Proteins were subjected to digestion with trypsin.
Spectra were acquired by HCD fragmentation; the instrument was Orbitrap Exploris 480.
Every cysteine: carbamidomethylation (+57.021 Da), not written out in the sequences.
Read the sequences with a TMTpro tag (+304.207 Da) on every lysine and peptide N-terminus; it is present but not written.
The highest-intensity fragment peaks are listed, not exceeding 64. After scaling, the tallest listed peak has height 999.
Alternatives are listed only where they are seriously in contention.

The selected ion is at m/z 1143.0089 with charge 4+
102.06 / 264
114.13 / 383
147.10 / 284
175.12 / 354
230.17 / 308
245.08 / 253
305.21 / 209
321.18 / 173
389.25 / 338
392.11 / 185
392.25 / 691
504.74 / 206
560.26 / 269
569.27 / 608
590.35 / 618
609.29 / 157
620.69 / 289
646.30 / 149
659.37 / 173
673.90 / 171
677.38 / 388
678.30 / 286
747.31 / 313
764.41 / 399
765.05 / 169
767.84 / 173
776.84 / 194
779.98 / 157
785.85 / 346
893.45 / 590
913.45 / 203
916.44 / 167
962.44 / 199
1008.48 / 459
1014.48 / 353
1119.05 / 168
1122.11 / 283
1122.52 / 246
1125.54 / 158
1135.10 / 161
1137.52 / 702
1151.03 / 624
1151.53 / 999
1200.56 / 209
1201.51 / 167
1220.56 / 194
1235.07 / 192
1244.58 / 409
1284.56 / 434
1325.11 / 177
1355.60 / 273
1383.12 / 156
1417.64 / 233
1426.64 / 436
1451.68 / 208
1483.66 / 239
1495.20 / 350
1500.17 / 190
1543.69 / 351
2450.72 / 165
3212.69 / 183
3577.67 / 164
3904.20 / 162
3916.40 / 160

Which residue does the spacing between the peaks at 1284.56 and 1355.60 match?
The observed gap, 71.04, agrees with the residue mass of alanine (A), 71.04.

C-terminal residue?
Arginine, written R.

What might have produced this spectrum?
SPTSSEDEM(ox)AQSFSDYSVGSESDSSKEETIY(ph)DTIR
P(correct): 99%
Other candidates: none in contention

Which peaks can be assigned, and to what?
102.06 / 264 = imm. E
114.13 / 383 = ?
147.10 / 284 = ?
175.12 / 354 = y1
230.17 / 308 = ?
245.08 / 253 = internal-ED
305.21 / 209 = cleaved tag
321.18 / 173 = ?
389.25 / 338 = y3
392.11 / 185 = internal-DEM(ox)
392.25 / 691 = b1
504.74 / 206 = ?
560.26 / 269 = ?
569.27 / 608 = ?
590.35 / 618 = b3
609.29 / 157 = ?
620.69 / 289 = ?
646.30 / 149 = ?
659.37 / 173 = b4-18
673.90 / 171 = ?
677.38 / 388 = b4
678.30 / 286 = ?
747.31 / 313 = y5
764.41 / 399 = b5
765.05 / 169 = ?
767.84 / 173 = ?
776.84 / 194 = ?
779.98 / 157 = ?
785.85 / 346 = ?
893.45 / 590 = b6
913.45 / 203 = y12^2+
916.44 / 167 = ?
962.44 / 199 = y13-17^2+
1008.48 / 459 = b7
1014.48 / 353 = y14^2+
1119.05 / 168 = ?
1122.11 / 283 = ?
1122.52 / 246 = y16^2+
1125.54 / 158 = ?
1135.10 / 161 = ?
1137.52 / 702 = b8
1151.03 / 624 = y17^2+
1151.53 / 999 = y17^2+ isotope
1200.56 / 209 = y18^2+
1201.51 / 167 = y9-18
1220.56 / 194 = b9-64
1235.07 / 192 = y19-18^2+
1244.58 / 409 = ?
1284.56 / 434 = b9
1325.11 / 177 = ?
1355.60 / 273 = b10
1383.12 / 156 = y21^2+
1417.64 / 233 = y22-18^2+
1426.64 / 436 = y22^2+
1451.68 / 208 = ?
1483.66 / 239 = b11
1495.20 / 350 = ?
1500.17 / 190 = y23^2+
1543.69 / 351 = y24^2+
2450.72 / 165 = ?
3212.69 / 183 = ?
3577.67 / 164 = ?
3904.20 / 162 = ?
3916.40 / 160 = ?

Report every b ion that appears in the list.
b1, b3, b4, b5, b6, b7, b8, b9, b10 and b11.

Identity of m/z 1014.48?
For m/z 1014.48, the assignment is y14^2+: the last 14 residues (SDSSKEETIYDTIR), charge 2+.

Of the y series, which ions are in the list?
y1, y3, y5, y12, y14, y16, y17, y18, y21, y22, y23 and y24.

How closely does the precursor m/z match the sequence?
Computed m/z 1143.0093, giving -0.4 ppm error.